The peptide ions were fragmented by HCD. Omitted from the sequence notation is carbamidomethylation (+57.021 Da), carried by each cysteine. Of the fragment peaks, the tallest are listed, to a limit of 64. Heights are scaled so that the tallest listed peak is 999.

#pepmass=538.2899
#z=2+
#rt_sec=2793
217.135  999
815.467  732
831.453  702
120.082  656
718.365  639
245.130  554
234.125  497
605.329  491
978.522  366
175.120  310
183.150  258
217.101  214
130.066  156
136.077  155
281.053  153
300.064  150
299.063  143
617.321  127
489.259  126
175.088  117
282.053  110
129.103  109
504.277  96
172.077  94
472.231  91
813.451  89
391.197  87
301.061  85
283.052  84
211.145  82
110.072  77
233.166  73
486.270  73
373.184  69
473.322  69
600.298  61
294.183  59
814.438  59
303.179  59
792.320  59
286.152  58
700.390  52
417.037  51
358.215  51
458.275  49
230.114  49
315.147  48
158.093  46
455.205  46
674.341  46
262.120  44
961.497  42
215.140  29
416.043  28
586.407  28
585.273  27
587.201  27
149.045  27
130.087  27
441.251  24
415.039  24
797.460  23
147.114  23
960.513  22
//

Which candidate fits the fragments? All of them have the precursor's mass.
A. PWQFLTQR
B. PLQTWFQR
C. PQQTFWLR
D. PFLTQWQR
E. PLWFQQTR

Answer: D
b and y ions that find a matching peak: 3 for A, 4 for B, 2 for C, 9 for D and 3 for E.

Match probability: 99%
Peak labels: y1 +R at 175.120, y2 +Q at 303.179, y3 +W at 489.259, y4 +Q at 617.321, y5 +T at 718.365, y6 +L at 831.453, y7 +F at 978.522, b2 +PF at 245.130, b3 +L at 358.215, y1-NH3 at 158.093, y2-NH3 at 286.152, y3-NH3 at 472.231, y4-NH3 at 600.298, y7-H2O at 960.513, y7-NH3 at 961.497, b4-H2O at 441.251, a2 at 217.135, LT internal at 215.140, TQ internal at 230.114, QW internal at 315.147, immonium F at 120.082